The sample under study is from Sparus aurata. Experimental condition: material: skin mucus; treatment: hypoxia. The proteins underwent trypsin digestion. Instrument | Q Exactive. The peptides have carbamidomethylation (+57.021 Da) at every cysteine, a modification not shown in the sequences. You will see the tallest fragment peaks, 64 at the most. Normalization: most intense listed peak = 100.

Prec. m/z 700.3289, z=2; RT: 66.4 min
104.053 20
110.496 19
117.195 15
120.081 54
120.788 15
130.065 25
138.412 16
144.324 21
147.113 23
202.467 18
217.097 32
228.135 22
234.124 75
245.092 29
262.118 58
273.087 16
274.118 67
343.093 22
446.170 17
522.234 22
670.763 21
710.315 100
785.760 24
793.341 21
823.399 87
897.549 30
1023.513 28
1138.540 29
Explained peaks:
147.113,y1 +K
522.234,y4 +NCT
710.315,y6 +ST
823.399,y7 +I
1023.513,y9 +SL
1138.540,y10 +D
262.118,b2 +NF
245.092,b2-NH3
446.170,b4-H2O
234.124,a2
120.081,immonium F
Putative IDs:
- NFDSLISTNCTK (prob. 99%)
Molecular formula: C58H94N16O22S; Monoisotopic mass: 1398.6449 Da; Bond coverage: 6 of 11; Measured neutral mass: 1398.643 Da